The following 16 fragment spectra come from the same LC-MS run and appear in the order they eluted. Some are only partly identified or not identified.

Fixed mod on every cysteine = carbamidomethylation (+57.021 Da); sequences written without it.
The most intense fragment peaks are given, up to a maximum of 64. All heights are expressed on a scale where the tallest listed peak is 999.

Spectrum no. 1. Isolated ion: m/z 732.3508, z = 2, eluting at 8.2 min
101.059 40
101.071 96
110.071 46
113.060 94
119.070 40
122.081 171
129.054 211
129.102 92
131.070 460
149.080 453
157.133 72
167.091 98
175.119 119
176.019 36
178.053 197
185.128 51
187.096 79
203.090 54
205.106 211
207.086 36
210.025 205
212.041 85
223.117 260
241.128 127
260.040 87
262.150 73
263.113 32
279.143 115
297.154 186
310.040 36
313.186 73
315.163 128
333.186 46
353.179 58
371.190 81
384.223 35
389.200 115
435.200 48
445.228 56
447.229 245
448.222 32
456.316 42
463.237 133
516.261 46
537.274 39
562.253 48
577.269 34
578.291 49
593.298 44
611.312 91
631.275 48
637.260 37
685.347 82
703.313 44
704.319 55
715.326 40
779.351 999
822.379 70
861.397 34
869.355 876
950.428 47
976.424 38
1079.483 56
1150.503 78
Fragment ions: {"y1": 175.119, "imm. Q": 101.071, "y10": 1150.503, "b3": 313.186, "a2": 157.133, "y7": 822.379, "y9": 1079.483, "b2": 185.128, "y11-NH3 2+": 631.275, "y3": 435.200, "y8": 950.428, "y5": 637.260, "b4": 384.223}
Hits:
1) ALQAEQGKSDMER with an M+1 precursor [0.90]
Measured neutral mass: 1462.687 Da (M+1 peak)

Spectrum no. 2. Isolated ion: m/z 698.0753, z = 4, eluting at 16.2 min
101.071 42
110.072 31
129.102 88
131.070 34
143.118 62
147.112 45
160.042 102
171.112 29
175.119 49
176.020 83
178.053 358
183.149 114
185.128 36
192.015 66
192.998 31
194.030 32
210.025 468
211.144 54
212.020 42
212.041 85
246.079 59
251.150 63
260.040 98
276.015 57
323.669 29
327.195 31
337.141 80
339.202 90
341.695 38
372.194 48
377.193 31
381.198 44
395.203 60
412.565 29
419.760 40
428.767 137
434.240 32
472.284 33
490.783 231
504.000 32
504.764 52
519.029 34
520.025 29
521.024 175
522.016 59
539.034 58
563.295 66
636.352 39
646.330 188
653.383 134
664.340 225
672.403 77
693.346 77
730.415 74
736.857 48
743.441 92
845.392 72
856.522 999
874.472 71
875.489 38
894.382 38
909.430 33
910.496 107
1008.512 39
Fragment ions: {"b7": 664.340, "b7-H2O": 646.330, "y5": 653.383, "int. PIQ": 339.202, "y13-H3PO4 2+": 693.346, "y16-H3PO4 2+": 845.392, "b9": 874.472, "b6": 563.295, "b4": 395.203, "y8 2+": 504.764, "y1": 175.119, "b8-H2O 2+": 372.194, "b8 2+": 381.198, "imm. Q": 101.071, "y5-NH3": 636.352, "y8": 1008.512, "y16 2+": 894.382, "b4-H2O": 377.193, "imm. H": 110.072, "y5 2+": 327.195, "b7-H2O 2+": 323.669}
Hits:
1) HGLSPATPIQGCSGPPGS[Phospho]PEEPPRQR [0.70]
2) other [0.30]
Measured neutral mass: 2788.272 Da

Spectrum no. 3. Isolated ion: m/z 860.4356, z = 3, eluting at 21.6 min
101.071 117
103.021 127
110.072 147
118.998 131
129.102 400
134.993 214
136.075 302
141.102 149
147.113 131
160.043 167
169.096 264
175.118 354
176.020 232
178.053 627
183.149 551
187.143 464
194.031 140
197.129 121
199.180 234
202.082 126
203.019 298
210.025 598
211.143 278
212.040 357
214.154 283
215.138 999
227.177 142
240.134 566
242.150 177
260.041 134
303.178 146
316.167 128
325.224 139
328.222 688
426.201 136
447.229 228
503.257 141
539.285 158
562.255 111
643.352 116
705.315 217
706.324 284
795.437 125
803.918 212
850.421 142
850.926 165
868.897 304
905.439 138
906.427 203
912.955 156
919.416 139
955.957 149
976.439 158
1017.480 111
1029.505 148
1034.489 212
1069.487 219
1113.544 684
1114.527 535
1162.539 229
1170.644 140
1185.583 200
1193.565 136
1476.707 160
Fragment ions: {"y22 2+": 1113.544, "b3": 240.134, "y1": 175.118, "y16 2+": 803.918, "y19 2+": 955.957, "y20 2+": 1029.505, "imm. Q": 101.071}
Hits:
1) AAPLPAFSGCPAVNGAPAQPNTGTRR with an M+1 precursor [0.60]
2) other [0.40]
Measured neutral mass: 2578.285 Da (M+1 peak)

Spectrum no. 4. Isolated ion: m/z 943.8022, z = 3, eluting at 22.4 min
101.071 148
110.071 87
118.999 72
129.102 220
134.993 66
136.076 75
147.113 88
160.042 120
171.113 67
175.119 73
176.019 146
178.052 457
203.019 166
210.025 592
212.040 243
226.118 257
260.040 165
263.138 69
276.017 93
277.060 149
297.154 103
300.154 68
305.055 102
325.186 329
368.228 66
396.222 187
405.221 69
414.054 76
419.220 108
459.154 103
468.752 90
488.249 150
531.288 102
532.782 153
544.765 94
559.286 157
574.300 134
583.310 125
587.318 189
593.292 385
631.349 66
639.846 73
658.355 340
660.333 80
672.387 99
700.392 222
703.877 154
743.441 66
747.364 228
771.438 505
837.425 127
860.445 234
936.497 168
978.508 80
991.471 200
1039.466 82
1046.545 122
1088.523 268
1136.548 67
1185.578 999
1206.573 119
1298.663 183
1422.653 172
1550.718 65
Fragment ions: {"y7": 860.445, "y6": 747.364, "y12": 1422.653, "b8": 936.497, "b12 2+": 703.877, "b9 2+": 532.782, "imm. Q": 101.071, "b10-H2O 2+": 574.300, "b7": 837.425, "b10 2+": 583.310, "y9": 1046.545, "y10": 1206.573, "b7 2+": 419.220, "y4": 531.288, "b8 2+": 468.752, "imm. H": 110.071, "y5": 660.333, "b11 2+": 639.846, "y1": 175.119, "y13": 1550.718}
Hits:
1) TTRVNQHVQTLQSECSVLSENLER with an M+1 precursor [0.99]
Measured neutral mass: 2828.385 Da (M+1 peak)

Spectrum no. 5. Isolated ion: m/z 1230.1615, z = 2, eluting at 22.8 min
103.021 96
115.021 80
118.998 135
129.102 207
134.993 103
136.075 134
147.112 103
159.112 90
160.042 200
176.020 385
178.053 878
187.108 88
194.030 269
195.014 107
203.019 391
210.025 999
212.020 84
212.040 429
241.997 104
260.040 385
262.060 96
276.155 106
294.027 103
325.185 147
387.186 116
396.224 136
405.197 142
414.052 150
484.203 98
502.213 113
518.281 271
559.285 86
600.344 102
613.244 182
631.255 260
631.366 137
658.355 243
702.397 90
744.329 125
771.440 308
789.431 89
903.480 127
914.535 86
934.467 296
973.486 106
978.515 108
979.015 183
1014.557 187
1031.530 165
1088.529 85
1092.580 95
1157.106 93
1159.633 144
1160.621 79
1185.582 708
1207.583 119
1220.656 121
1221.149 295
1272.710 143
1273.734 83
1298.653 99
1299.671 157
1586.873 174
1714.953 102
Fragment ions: {"p-NH3 2+": 1221.149, "y4": 518.281, "b6": 631.255, "y1-H2O": 129.102, "y18 2+": 1014.557, "b6-H2O": 613.244, "y14": 1586.873, "y9": 1031.530, "b12": 1299.671, "y10": 1159.633, "y11": 1272.710, "y3": 405.197, "y5": 631.366, "y8": 903.480, "b7": 744.329, "p-H2O 2+": 1220.656, "y3-H2O": 387.186, "b5": 502.213, "y2": 276.155, "b9": 973.486, "y1": 147.112, "y15": 1714.953, "b5-H2O": 484.203, "a2": 159.112, "y6": 702.397, "y7": 789.431, "b2": 187.108, "y16 2+": 914.535}
Hits:
1) SVEDAEIKTNVLKQNSALLEEK with an M+1 precursor [0.99]
Measured neutral mass: 2458.308 Da (M+1 peak)

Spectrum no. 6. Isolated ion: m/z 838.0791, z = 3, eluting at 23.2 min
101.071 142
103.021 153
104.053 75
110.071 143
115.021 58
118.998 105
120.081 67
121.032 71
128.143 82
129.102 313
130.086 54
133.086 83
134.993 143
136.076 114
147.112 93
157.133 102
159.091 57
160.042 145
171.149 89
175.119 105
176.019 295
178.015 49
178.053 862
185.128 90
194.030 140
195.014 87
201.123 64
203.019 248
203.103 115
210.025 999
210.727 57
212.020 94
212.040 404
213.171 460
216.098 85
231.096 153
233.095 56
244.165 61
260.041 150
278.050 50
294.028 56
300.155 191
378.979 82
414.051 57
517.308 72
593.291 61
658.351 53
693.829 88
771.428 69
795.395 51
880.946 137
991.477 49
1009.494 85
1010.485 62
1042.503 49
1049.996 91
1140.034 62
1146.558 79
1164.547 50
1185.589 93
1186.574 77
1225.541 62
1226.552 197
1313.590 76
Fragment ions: {"b3": 300.155, "imm. H": 110.071, "imm. Q": 101.071, "y1": 175.119, "a2": 157.133, "y17 2+": 1049.996, "b2": 185.128, "y8": 1009.494, "y9": 1146.558, "y4": 517.308, "imm. F": 120.081, "imm. W": 159.091, "y8-H2O": 991.477}
Hits:
1) IADLGNACWVHKHFTEDIQTR with an M+1 precursor [0.90]
Measured neutral mass: 2511.215 Da (M+1 peak)

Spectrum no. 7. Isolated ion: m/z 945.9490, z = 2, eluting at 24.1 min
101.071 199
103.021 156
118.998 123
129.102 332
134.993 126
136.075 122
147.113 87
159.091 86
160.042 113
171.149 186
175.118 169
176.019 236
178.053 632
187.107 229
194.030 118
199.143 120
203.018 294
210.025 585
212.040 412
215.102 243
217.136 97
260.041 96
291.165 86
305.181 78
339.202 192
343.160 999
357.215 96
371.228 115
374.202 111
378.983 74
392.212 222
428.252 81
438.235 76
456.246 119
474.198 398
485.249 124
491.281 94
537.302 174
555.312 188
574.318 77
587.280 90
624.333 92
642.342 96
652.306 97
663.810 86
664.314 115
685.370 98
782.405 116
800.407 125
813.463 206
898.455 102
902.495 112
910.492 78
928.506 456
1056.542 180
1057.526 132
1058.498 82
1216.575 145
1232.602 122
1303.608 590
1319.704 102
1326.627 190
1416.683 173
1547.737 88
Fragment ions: {"b3": 343.160, "y11": 1303.608, "b4": 474.198, "b2": 215.102, "a2": 187.107, "y6": 813.463, "imm. Q": 101.071, "y9": 1056.542, "y12": 1416.683, "y1": 175.118, "y10": 1216.575, "y3": 485.249, "imm. Y": 136.075, "y5": 685.370, "y11 2+": 652.306, "b5": 587.280, "y13": 1547.737}
Hits:
1) DVQMISCGADKSIYFR with an M+1 precursor [0.99]
Measured neutral mass: 1889.883 Da (M+1 peak)

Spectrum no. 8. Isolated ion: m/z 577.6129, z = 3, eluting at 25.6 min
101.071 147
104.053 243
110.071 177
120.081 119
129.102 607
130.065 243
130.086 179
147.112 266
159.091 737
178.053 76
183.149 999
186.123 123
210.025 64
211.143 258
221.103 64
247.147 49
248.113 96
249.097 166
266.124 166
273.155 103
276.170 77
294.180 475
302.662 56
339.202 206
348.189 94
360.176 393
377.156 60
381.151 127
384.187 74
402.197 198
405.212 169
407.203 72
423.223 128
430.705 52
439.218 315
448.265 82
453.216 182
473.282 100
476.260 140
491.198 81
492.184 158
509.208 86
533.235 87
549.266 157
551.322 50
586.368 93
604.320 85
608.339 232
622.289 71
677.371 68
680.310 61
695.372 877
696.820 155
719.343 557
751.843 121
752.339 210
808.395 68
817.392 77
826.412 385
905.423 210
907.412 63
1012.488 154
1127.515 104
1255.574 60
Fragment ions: {"a2": 183.149, "y6": 695.372, "imm. W": 159.091, "y1-H2O": 129.102, "b6": 719.343, "y2": 294.180, "b6 2+": 360.176, "y7": 826.412, "y1": 147.112, "b2": 211.143, "imm. M": 104.053, "y5": 608.339, "y12-NH3 2+": 752.339, "b7": 905.423, "b3": 339.202, "int. SGKE": 402.197, "b7 2+": 453.216, "y1-NH3": 130.086, "imm. H": 110.071, "y3-H2O": 405.212, "int. QH": 266.124, "y11 2+": 696.820, "y8": 1012.488, "imm. Q": 101.071, "b4": 476.260, "y3": 423.223, "int. HQD": 381.151, "int. GK": 186.123, "y12-H2O 2+": 751.843, "imm. F": 120.081, "y9": 1127.515, "int. SGK": 273.155, "y6 2+": 348.189, "int. QHQD": 509.208, "b5": 604.320, "a4": 448.265, "y13 2+": 817.392, "y2-H2O": 276.170, "y7-H2O": 808.395, "y10": 1255.574, "b5 2+": 302.662, "y4": 551.322}
Hits:
1) PIQHQDWMSGKEFK [0.99]
Measured neutral mass: 1729.817 Da

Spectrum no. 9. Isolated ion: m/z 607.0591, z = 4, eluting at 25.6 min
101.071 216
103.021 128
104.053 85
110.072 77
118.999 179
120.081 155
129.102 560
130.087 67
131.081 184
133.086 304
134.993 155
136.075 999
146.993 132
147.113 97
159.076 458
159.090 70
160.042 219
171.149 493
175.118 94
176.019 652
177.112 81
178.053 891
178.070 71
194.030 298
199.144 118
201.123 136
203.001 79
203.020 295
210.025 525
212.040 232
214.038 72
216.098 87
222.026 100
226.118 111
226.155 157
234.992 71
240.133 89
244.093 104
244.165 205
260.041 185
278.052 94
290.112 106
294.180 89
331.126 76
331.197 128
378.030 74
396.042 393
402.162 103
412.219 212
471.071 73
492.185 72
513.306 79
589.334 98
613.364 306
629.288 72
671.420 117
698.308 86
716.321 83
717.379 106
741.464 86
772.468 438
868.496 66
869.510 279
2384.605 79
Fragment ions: {"imm. Y": 136.075, "y1-H2O": 129.102, "b2": 159.076, "y6": 613.364, "imm. Q": 101.071, "y2": 244.165, "a2": 131.081, "y2-H2O": 226.155, "imm. F": 120.081, "y3": 331.197, "b4": 402.162, "y1": 147.113, "y7": 741.464, "b7-H2O": 698.308, "b7": 716.321, "int. SQD": 331.126, "b6": 629.288, "imm. W": 159.090, "y1-NH3": 130.087}
Hits:
1) ASQDINSYLTWFQ[Deamidated]QKPGKSPK with an M+1 precursor [0.65]
2) ASQDINSYLTWFQQKPGKSPK with an M+2 precursor [0.15]
3) ASQDINSYLTWFQQ[Deamidated]KPGKSPK with an M+1 precursor [0.05]
The 1 Da shift has two readings: isotope or deamidation.
Measured neutral mass: 2424.207 Da (M+1 peak)

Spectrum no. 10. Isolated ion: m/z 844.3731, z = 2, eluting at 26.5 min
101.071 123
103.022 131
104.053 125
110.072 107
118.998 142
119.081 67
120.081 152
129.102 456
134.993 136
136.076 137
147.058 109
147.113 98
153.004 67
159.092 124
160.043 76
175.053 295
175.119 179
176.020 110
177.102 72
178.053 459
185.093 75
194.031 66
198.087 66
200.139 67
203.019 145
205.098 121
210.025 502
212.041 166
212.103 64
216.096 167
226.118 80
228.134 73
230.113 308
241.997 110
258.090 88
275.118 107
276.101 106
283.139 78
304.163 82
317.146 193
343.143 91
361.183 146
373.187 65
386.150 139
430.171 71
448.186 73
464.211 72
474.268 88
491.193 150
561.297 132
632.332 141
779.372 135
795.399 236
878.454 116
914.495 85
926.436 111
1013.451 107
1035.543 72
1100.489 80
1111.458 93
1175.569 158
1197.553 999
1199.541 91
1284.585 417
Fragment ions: {"y11": 1197.553, "y12": 1284.585, "b1": 175.053, "y7": 795.399, "int. TQS": 317.146, "y1": 175.119, "b4": 491.193, "y3": 361.183, "y6": 632.332, "b3-H2O": 386.150, "imm. Y": 136.076, "y5": 561.297, "imm. M": 104.053, "imm. Q": 101.071, "y8": 926.436, "a1": 147.058, "b2": 276.101, "b2-H2O": 258.090, "y4": 474.268, "y2": 304.163, "y10": 1100.489}
Hits:
1) [Carbamyl]-MTQSPSSMYASLGER [0.90]
Measured neutral mass: 1686.732 Da

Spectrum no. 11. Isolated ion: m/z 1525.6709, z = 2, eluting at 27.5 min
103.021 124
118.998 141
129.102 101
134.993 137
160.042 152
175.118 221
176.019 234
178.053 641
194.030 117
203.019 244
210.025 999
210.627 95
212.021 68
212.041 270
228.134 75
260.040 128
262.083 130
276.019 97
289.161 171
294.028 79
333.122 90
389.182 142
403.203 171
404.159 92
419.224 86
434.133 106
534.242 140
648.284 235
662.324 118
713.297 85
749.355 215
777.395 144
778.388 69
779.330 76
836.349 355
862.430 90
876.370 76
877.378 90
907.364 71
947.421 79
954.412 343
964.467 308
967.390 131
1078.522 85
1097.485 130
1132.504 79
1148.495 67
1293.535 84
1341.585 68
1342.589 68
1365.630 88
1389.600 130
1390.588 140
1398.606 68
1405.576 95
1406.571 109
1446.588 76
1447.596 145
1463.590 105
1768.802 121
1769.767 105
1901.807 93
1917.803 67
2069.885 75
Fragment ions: {"y7": 836.349, "y5": 648.284, "y1": 175.118, "y2": 289.161, "y3": 403.203, "y4": 534.242, "y8": 967.390, "y12 isotope": 1406.571, "y12": 1405.576, "b9": 877.378, "b8-NH3": 713.297, "b12": 1132.504, "y6": 779.330, "y12-CH4SO isotope": 1342.589, "y12-CH4SO": 1341.585, "y13-CH4SO": 1398.606}
Hits:
1) GAINMGDAFSPAPAGTQGPPPM[Oxidation]MGMNMNNR with an M+2 precursor [0.40]
2) GAINM[Oxidation]GDAFSPAPAGTQGPPPMMGMNMNNR with an M+2 precursor [0.15]
3) GAINMGDAFSPAP[Oxidation]AGTQGPPPMMGMNMNNR with an M+2 precursor [0.10]
4) GAINMGDAFSP[Oxidation]APAGTQGPPPMMGMNMNNR with an M+2 precursor [0.05]
5) other [0.30]
Same sequence; the site is what is uncertain.
Measured neutral mass: 3049.327 Da (M+2 peak)

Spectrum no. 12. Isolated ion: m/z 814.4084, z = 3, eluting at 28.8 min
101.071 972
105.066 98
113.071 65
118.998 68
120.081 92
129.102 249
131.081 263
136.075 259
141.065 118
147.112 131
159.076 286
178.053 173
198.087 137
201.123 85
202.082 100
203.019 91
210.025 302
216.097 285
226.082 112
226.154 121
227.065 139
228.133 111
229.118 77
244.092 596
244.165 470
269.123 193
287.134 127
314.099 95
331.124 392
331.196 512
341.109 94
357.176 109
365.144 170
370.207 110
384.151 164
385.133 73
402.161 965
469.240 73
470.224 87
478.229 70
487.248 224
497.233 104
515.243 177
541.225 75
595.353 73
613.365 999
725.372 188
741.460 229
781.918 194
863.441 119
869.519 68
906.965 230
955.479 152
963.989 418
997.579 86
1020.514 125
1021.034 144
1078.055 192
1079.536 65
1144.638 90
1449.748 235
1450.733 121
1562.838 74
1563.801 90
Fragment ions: {"y6": 613.365, "imm. Q": 101.071, "b4": 402.161, "int. QD": 244.092, "y3": 331.196, "y2": 244.165, "y16 2+": 963.989, "int. SQD": 331.124, "b2": 159.076, "int. SQ": 216.097, "a2": 131.081, "imm. Y": 136.075, "y1-H2O": 129.102, "y12": 1449.748, "y15 2+": 906.965, "y7": 741.460, "a5": 487.248, "y13 2+": 781.918, "b3-H2O": 269.123, "y18 2+": 1078.055, "y12 2+": 725.372, "b5": 515.243, "int. NSY": 365.144, "b4-H2O": 384.151, "y16-NH3 2+": 955.479, "int. SQ-H2O": 198.087, "y1": 147.112, "b3": 287.134, "y2-H2O": 226.154, "y14 2+": 863.441, "b2-H2O": 141.065, "int. IN": 228.133, "int. PGKS": 370.207, "int. QDI": 357.176, "b5-H2O": 497.233, "int. NS": 202.082, "imm. F": 120.081, "y10": 1144.638, "y9": 997.579, "int. LS": 201.123, "int. DI": 229.118, "y13": 1562.838, "y6-H2O": 595.353, "b4-NH3": 385.133, "int. INSY": 478.229, "y8": 869.519}
Hits:
1) ASQDINSYLSW[Dioxidation]FQQKPGKSPK [0.90]
Measured neutral mass: 2440.203 Da

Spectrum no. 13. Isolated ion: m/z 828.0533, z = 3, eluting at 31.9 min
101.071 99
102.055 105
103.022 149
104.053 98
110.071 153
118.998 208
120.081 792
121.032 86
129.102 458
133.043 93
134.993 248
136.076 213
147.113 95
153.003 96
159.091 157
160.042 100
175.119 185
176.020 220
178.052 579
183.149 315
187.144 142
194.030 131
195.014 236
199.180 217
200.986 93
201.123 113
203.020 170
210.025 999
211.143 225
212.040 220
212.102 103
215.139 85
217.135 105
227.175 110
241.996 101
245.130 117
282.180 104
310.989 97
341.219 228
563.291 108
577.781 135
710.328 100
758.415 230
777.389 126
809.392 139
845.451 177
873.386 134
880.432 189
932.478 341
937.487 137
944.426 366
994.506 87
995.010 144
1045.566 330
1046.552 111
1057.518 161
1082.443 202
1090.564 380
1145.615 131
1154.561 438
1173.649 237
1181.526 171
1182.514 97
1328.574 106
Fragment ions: {"imm. F": 120.081, "y9": 1154.561, "y9-CH4SO": 1090.564, "y7": 944.426, "imm. Y": 136.076, "b9": 1082.443, "y7-CH4SO": 880.432, "y1": 175.119, "b10": 1181.526, "y8": 1057.518, "imm. W": 159.091, "y6-CH4SO": 809.392, "y9 2+": 577.781, "y6": 873.386, "b4 2+": 245.130, "b2": 201.123, "y4": 563.291, "b11": 1328.574, "imm. E": 102.055, "int. PIA": 282.180, "y5": 710.328, "imm. M": 104.053, "imm. C(cam)": 133.043}
Hits:
1) LSCKDFDSEVFPIAYM[Oxidation]SW[Oxidation]VR [0.70]
2) other [0.30]
Measured neutral mass: 2481.138 Da

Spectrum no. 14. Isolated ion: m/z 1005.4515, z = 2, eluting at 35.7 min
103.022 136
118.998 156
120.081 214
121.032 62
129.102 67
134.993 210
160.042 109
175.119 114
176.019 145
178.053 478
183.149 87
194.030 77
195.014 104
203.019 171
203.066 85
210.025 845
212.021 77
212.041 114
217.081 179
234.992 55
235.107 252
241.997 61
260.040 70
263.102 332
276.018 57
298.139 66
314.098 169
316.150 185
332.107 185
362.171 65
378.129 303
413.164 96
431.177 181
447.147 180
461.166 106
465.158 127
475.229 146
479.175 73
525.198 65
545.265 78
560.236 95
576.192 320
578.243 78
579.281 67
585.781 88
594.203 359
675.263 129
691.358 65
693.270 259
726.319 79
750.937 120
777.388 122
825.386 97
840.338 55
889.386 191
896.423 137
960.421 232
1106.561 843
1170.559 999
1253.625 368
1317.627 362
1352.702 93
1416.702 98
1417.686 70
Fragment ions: {"y9": 1170.559, "y9-CH4SO": 1106.561, "y10-CH4SO": 1253.625, "y10": 1317.627, "b5": 594.203, "b2": 263.102, "b5-H2O": 576.192, "b3": 378.129, "b6": 693.270, "a2": 235.107, "y7": 960.421, "imm. F": 120.081, "y6": 889.386, "int. SEV": 316.150, "int. DSE": 332.107, "int. DSEV": 431.177, "b4-H2O": 447.147, "int. SE": 217.081, "int. DSE-H2O": 314.098, "y3-NH3": 475.229, "y7-CH4SO": 896.423, "b6-H2O": 675.263, "b4": 465.158, "y1": 175.119, "y11": 1416.702, "y6-CH4SO": 825.386, "y11-CH4SO": 1352.702, "y9 2+": 585.781, "int. DS": 203.066, "y5": 726.319, "int. FDSE": 479.175, "y4": 579.281, "int. SEV-H2O": 298.139, "b7": 840.338}
Hits:
1) DFDSEVFPIAYM[Oxidation]SW[Dioxidation]VR [0.85]
2) other [0.15]
Measured neutral mass: 2008.888 Da

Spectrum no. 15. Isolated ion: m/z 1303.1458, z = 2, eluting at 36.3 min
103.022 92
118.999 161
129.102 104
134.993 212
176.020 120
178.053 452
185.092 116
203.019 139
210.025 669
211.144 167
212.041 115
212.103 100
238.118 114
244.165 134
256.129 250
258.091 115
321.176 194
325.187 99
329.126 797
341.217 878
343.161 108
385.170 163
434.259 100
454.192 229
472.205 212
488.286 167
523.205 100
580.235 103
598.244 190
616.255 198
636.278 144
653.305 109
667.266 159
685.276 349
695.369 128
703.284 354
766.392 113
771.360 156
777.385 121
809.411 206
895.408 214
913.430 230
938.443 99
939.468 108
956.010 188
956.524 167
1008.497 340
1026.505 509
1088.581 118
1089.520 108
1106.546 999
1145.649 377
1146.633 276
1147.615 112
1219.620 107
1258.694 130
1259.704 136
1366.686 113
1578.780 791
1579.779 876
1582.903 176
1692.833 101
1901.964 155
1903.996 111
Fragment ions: {"y11": 1106.546, "y15 isotope": 1579.779, "y15": 1578.780, "b11": 1026.505, "b8": 703.284, "b8-H2O": 685.276, "b11-H2O": 1008.497, "b3": 256.129, "b10": 913.430, "b5-H2O": 454.192, "b10-H2O": 895.408, "b5": 472.205, "y8": 809.411, "b7": 616.255, "y3": 321.176, "b7-H2O": 598.244, "int. PL": 211.144, "int. PASE": 385.170, "y18": 1901.964, "y7": 695.369, "b2": 185.092, "b3-H2O": 238.118, "y13": 1366.686, "y11-NH3": 1089.520, "b4": 343.161, "y12": 1219.620, "y1-H2O": 129.102, "y4": 434.259, "y9": 938.443}
Hits:
1) SPASESGSPLLPDFLPAENGGFLSSK with an M+1 precursor [0.99]
Measured neutral mass: 2604.277 Da (M+1 peak)

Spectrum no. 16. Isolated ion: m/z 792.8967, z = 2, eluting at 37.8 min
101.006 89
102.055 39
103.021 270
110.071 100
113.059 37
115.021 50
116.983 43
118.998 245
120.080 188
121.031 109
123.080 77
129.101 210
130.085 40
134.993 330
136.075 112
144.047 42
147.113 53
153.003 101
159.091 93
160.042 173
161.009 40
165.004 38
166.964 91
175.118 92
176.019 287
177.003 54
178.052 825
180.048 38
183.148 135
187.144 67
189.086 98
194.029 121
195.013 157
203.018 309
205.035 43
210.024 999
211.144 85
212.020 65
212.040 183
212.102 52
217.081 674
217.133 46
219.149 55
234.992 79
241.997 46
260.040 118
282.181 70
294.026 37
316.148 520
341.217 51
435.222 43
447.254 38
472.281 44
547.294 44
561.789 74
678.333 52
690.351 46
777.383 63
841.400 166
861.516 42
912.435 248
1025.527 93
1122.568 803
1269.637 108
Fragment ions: {"y9": 1122.568, "b2": 217.081, "b3": 316.148, "y7": 912.435, "imm. F": 120.080, "y6": 841.400, "imm. Y": 136.075, "y10": 1269.637, "a2": 189.086, "imm. W": 159.091, "y8": 1025.527, "y1": 175.118, "y9 2+": 561.789, "int. PIA": 282.181, "y5": 678.333, "y4": 547.294, "imm. E": 102.055}
Hits:
1) SEVFPIAYMSWVR [0.99]
Measured neutral mass: 1583.779 Da

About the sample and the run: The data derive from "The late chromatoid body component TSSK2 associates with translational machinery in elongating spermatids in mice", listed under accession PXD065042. Taxonomy: Mus musculus. Sample conditions: strain: C57BL/6; material: testis lysate; treatment: anti-TSSK2 immunoprecipitation; extract: co-immunoprecipitation on Protein G beads. Protease: trypsin. Acquisition details: instrument Q Exactive HF, fragmentation HCD.